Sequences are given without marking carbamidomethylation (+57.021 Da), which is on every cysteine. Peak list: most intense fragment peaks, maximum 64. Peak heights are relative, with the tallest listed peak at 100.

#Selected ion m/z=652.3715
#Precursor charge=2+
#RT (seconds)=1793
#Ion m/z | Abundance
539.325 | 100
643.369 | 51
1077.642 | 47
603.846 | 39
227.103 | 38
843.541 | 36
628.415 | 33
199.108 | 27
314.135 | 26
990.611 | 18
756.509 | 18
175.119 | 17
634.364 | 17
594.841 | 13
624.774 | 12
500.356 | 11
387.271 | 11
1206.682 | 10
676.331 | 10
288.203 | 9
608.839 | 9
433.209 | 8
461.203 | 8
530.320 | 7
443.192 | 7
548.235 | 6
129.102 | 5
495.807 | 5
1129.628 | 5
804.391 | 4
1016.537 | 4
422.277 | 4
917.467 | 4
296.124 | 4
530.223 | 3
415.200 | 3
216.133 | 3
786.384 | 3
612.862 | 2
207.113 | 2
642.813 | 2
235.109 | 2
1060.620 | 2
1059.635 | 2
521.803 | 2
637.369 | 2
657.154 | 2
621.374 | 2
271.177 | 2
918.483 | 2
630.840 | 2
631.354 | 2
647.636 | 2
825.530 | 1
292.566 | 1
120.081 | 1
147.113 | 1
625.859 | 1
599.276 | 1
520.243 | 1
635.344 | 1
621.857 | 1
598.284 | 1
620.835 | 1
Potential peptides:
* PESFSKQIVLR, probability 99%
Theoretical neutral mass: 1302.7296 Da; Precursor error: -0.9 ppm; Share of listed intensity explained: 89%; Bonds covered: 10 of 10; Residues whose order the peaks leave open: none
Ion assignments:
175.119  y(1)
288.203  y(2)
387.271  y(3)
500.356  y(4)
628.415  y(5)
756.509  y(6)
843.541  y(7)
422.277  y(7)²⁺
990.611  y(8)
495.807  y(8)²⁺
1077.642  y(9)
539.325  y(9)²⁺
1206.682  y(10)
603.846  y(10)²⁺
227.103  b(2)
314.135  b(3)
461.203  b(4)
548.235  b(5)
676.331  b(6)
804.391  b(7)
917.467  b(8)
1016.537  b(9)
1129.628  b(10)
271.177  y(2)-NH3
825.530  y(7)-H2O
1059.635  y(9)-H2O
1060.620  y(9)-NH3
530.320  y(9)-H2O²⁺
594.841  y(10)-H2O²⁺
296.124  b(3)-H2O
443.192  b(4)-H2O
530.223  b(5)-H2O
786.384  b(7)-H2O
199.108  a(2)
433.209  a(4)
520.243  a(5)
643.369  precursor-H2O²⁺
207.113  internal-SF-CO
216.133  internal-SK
235.109  internal-SF
120.081  imm(F)

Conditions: Conditions of this sample: run type: standard. Dissociation method: HCD. These are synthetic peptides, not a digest.